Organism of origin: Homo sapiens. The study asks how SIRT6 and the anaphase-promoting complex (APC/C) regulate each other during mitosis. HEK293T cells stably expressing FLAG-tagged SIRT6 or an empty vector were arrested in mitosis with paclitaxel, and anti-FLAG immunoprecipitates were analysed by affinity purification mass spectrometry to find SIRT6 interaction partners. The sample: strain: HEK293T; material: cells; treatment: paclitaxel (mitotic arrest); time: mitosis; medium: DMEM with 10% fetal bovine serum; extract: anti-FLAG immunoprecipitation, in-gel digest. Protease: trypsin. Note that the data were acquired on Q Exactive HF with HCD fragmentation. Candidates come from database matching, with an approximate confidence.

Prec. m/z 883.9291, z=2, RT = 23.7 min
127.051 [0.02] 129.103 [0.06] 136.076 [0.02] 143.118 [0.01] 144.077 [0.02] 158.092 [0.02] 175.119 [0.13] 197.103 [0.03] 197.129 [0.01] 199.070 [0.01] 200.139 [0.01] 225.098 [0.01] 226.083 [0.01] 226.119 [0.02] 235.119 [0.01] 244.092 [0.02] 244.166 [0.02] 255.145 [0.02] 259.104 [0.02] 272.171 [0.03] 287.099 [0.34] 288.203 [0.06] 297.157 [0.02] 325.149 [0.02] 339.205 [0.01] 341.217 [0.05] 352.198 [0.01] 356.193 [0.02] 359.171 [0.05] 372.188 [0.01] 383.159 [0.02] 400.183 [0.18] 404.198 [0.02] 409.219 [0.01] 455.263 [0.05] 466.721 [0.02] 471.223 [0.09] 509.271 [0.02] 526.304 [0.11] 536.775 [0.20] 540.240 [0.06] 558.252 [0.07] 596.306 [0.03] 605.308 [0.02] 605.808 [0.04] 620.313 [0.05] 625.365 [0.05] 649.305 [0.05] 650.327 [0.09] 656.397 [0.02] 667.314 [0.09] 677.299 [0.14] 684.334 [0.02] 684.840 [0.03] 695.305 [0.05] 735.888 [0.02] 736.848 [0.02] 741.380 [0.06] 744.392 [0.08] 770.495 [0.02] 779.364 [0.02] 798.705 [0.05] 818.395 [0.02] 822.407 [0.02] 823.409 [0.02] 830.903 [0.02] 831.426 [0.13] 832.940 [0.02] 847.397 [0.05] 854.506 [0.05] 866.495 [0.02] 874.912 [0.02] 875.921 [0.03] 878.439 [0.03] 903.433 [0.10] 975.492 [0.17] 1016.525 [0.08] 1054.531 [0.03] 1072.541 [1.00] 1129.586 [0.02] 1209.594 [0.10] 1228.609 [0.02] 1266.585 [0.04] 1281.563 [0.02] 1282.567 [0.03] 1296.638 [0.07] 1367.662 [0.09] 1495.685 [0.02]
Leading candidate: (+57.02)-NDIASHPPVEGSYAPR
Reliability: favoured, 65%
Other possibilities: ND(+57.02)IASHPPVEGSYAPR (outside chance, 10%)
Observed mass: 1765.844 Da
Assigned peaks, taking the likeliest candidate: [(175.12, "y1+"), (272.17, "y2+"), (650.33, "y6+"), (779.36, "y7+"), (878.44, "y8+"), (975.49, "y9+"), (1072.54, "y10+"), (536.78, "y10++"), (1209.59, "y11+"), (605.31, "y11++"), (1296.64, "y12+"), (1367.66, "y13+"), (684.33, "y13++"), (287.10, "b2+"), (400.18, "b3+"), (471.22, "b4+"), (558.25, "b5+"), (695.31, "b6+"), (1495.69, "b14+"), (158.09, "y1-NH3+"), (255.15, "y2-NH3+"), (1054.53, "y10-H2O+"), (596.31, "y11-H2O++"), (383.16, "b3-NH3+"), (540.24, "b5-H2O+"), (677.30, "b6-H2O+"), (144.08, "a1+"), (259.10, "a2+"), (372.19, "a3+"), (667.31, "a6+"), (874.91, "precursor-H2O++"), (197.10, "int(SH-CO)"), (197.13, "int(PV)"), (225.10, "int(SH)"), (235.12, "int(HP)"), (409.22, "int(IASH)"), (136.08, "Y immonium"), (684.84, "y13++ isotope")]